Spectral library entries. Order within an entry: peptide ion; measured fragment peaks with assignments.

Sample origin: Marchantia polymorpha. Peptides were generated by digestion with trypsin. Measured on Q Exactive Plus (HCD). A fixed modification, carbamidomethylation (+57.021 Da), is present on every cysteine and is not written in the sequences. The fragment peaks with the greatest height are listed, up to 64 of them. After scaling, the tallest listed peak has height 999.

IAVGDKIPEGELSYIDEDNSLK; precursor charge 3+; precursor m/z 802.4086
102.055 : 53 [imm. E]
129.102 : 195 [y1-H2O]
136.076 : 626 [imm. Y]
147.113 : 106 [y1]
157.133 : 462 [a2]
185.128 : 850 [b2]
187.144 : 163
201.123 : 75 [internal-LS]
215.139 : 70
223.107 : 190 [internal-SY-CO]
227.102 : 98 [internal-PE]
239.175 : 95
244.129 : 49 [internal-DK]
249.159 : 155
251.102 : 116 [internal-SY]
260.197 : 50 [y2]
283.140 : 64
284.197 : 109 [b3]
301.150 : 92 [internal-GDK]
347.228 : 88 [y3]
400.218 : 127 [internal-VGDK]
413.166 : 166 [internal-PEGE]
414.233 : 133 [internal-GDKI]
461.271 : 170 [y4]
495.292 : 59
513.303 : 194
526.250 : 131 [internal-PEGEL]
541.298 : 84
555.295 : 179 [b11++]
576.299 : 151 [y5]
584.340 : 177 [b6]
595.270 : 61
611.837 : 59 [b12++]
613.279 : 53 [internal-PEGELS]
646.349 : 150 [b13-H2O++]
655.354 : 74 [b13++]
679.415 : 62 [b7-H2O]
687.331 : 58 [y6-H2O]
697.424 : 422 [b7]
705.341 : 271 [y6]
820.367 : 999 [y7]
826.392 : 100
854.898 : 60 [y15++]
923.521 : 74 [b9]
925.463 : 124
933.451 : 804 [y8]
939.472 : 52
980.537 : 47 [b10]
996.500 : 74
1008.502 : 54
1026.522 : 62
1038.550 : 49
1096.513 : 423 [y9]
1107.570 : 57
1109.582 : 420 [b11]
1111.046 : 70 [y20++]
1125.586 : 50
1183.546 : 542 [y10]
1203.553 : 60
1222.669 : 66 [b12]
1291.688 : 137 [b13-H2O]
1296.632 : 83 [y11]
1309.700 : 68 [b13]
1708.792 : 195 [y15]
ID confidence: very strong

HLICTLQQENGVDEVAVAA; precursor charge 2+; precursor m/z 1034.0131
101.071 : 100 [imm. Q]
110.071 : 107 [imm. H]
143.117 : 240 [internal-VA-CO]
161.091 : 296 [y2]
171.112 : 542 [internal-VA]
242.149 : 139 [y3-H2O]
245.076 : 584 [internal-DE]
251.149 : 277 [b2]
260.160 : 157 [y3]
271.139 : 98 [internal-NGV]
300.154 : 93 [internal-EVA]
342.201 : 98
344.144 : 497 [internal-VDE]
346.222 : 126 [b3-H2O]
364.232 : 399 [b3]
386.163 : 163 [internal-QQE]
401.164 : 132 [internal-GVDE]
415.180 : 229 [internal-DEVA]
437.202 : 94
515.203 : 154
524.263 : 218 [b4]
619.299 : 96 [b10++]
625.314 : 188 [b5]
643.267 : 93
644.252 : 102
647.811 : 999 [b11++]
674.342 : 127
674.836 : 234
683.348 : 224
688.338 : 110 [b12-H2O++]
688.834 : 212 [b12-NH3++]
697.348 : 493 [b12++]
720.380 : 141 [b6-H2O]
738.394 : 621 [b6]
745.853 : 129 [b13-H2O++]
746.347 : 312 [b13-NH3++]
754.303 : 93
754.858 : 330 [b13++]
772.311 : 133
810.375 : 354 [b14-H2O++]
810.870 : 543 [b14-NH3++]
819.379 : 849 [b14++]
854.905 : 165
859.909 : 162 [b15-H2O++]
860.403 : 201 [b15-NH3++]
866.452 : 831 [b7]
868.913 : 256 [b15++]
895.434 : 112 [b16-H2O++]
895.921 : 177 [b16-NH3++]
904.432 : 280 [b16++]
994.512 : 531 [b8]
1123.552 : 510 [b9]
1151.530 : 158
1237.592 : 349 [b10]
1294.622 : 256 [b11]
1365.652 : 101
1375.652 : 102
1376.661 : 140 [b12-NH3]
1393.685 : 606 [b12]
1462.713 : 659
1508.721 : 160 [b13]
1637.758 : 213 [b14]
1736.822 : 161 [b15]
1807.843 : 136 [b16]
ID confidence: very strong

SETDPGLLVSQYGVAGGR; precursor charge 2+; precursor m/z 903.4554
110.390 : 40
120.080 : 40
122.956 : 40
152.640 : 32
155.081 : 97 [internal-PG]
171.075 : 27
172.107 : 29
175.118 : 42 [y1]
189.086 : 166 [a2]
199.070 : 32 [b2-H2O]
217.081 : 431 [b2]
232.139 : 28 [y2]
240.170 : 44
260.105 : 31
268.165 : 215 [internal-PGL]
270.108 : 40 [internal-DPG]
272.171 : 62
289.161 : 144 [y3]
300.118 : 43 [b3-H2O]
318.129 : 45 [b3]
353.253 : 87
355.196 : 37
360.197 : 215 [y4]
381.249 : 184 [internal-PGLL]
383.191 : 34 [internal-DPGL]
415.146 : 89 [b4-H2O]
433.155 : 99 [b4]
439.128 : 32
452.323 : 41
459.264 : 52 [y5]
468.280 : 28
480.316 : 134 [internal-PGLLV]
484.240 : 60
496.275 : 55
501.219 : 38
516.287 : 186 [y6]
569.217 : 50 [b6-H2O]
587.231 : 76 [b6]
595.343 : 31
597.320 : 44
678.371 : 43 [y14-H2O++]
679.351 : 231 [y7]
682.295 : 60 [b7-H2O]
687.379 : 893 [y14++]
696.388 : 34
700.312 : 311 [b7]
729.359 : 95
729.851 : 81
744.888 : 29 [y15++]
795.386 : 68 [b8-H2O]
807.406 : 172 [y8]
813.396 : 203 [b8]
877.409 : 28 [y9-NH3]
894.441 : 999 [y9]
912.467 : 122 [b9]
993.508 : 779 [y10]
1106.593 : 753 [y11]
1219.682 : 101 [y12]
1220.668 : 34
1276.699 : 144 [y13]
1290.620 : 29 [b12]
1373.750 : 567 [y14]
1488.764 : 41 [y15]
1589.803 : 30
ID confidence: very strong

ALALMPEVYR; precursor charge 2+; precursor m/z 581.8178
101.071 : 24
104.053 : 59 [imm. M]
108.723 : 24
120.081 : 68
129.102 : 54
130.086 : 20
136.075 : 51 [imm. Y]
141.102 : 18
143.117 : 20
147.112 : 40
157.133 : 478 [a2]
159.076 : 20
159.091 : 17
169.133 : 29
171.112 : 17
173.128 : 73
175.086 : 18
175.118 : 93 [y1]
183.148 : 18
185.111 : 16
185.128 : 604 [b2]
185.145 : 18
187.144 : 34
197.129 : 16
201.123 : 38
211.142 : 42
217.137 : 27 [internal-LM-CO]
227.102 : 24 [internal-PE]
242.149 : 20
244.091 : 16
245.130 : 15 [internal-LM]
256.165 : 517 [b3]
260.196 : 14
271.146 : 28
294.181 : 46
298.211 : 35 [internal-LAL]
316.168 : 74 [internal-ALM]
324.227 : 14
326.170 : 44 [internal-PEV]
332.175 : 148 [y5++]
338.181 : 21 [y2]
341.254 : 100 [a4]
369.249 : 103 [b4]
387.204 : 89
397.695 : 43 [y6++]
407.264 : 29
424.290 : 21
437.251 : 64 [y3]
455.266 : 17
468.246 : 15
472.288 : 22
566.291 : 28 [y4]
646.320 : 47 [y5-NH3]
663.344 : 999 [y5]
668.355 : 16
696.402 : 25
772.434 : 21
773.435 : 24
777.353 : 17 [y6-NH3]
794.383 : 445 [y6]
907.468 : 259 [y7]
947.468 : 23
962.521 : 18
978.505 : 439 [y8]
ID confidence: very strong

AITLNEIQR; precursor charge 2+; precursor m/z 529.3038
102.055 : 32 [imm. E]
120.080 : 33
129.102 : 68
130.065 : 26
130.086 : 26
136.075 : 236
143.118 : 61
147.113 : 71
155.081 : 23
157.133 : 979 [a2]
171.112 : 64
173.091 : 29
175.119 : 212 [y1]
183.076 : 24
185.128 : 403 [b2]
187.144 : 394 [internal-IT-CO]
189.086 : 22
197.128 : 38 [internal-IT-H2O]
201.086 : 94
215.138 : 170 [internal-IT]
228.133 : 22 [internal-LN]
241.154 : 28
242.149 : 32 [internal-IQ]
244.092 : 28 [internal-NE]
249.159 : 126
260.195 : 29
268.138 : 22
268.165 : 169 [b3-H2O]
270.181 : 49
286.149 : 28 [y2-NH3]
286.175 : 164 [b3]
296.160 : 35
303.177 : 95 [y2]
310.175 : 45
329.180 : 28 [internal-TLN]
353.254 : 33
360.140 : 29
416.260 : 149 [y3]
446.710 : 28
458.223 : 26 [internal-TLNE]
492.779 : 22
504.276 : 62
520.297 : 38 [prec-H2O++]
543.360 : 48
545.304 : 124 [y4]
617.362 : 26
642.318 : 60 [y5-NH3]
659.346 : 703 [y5]
672.396 : 43
674.381 : 134
738.371 : 27
745.419 : 132
772.430 : 331 [y6]
773.423 : 58
782.391 : 110
829.451 : 26
856.450 : 38 [y7-NH3]
858.501 : 37
873.476 : 999 [y7]
883.458 : 33
888.465 : 37
895.471 : 22
927.481 : 25
945.499 : 123
ID confidence: very strong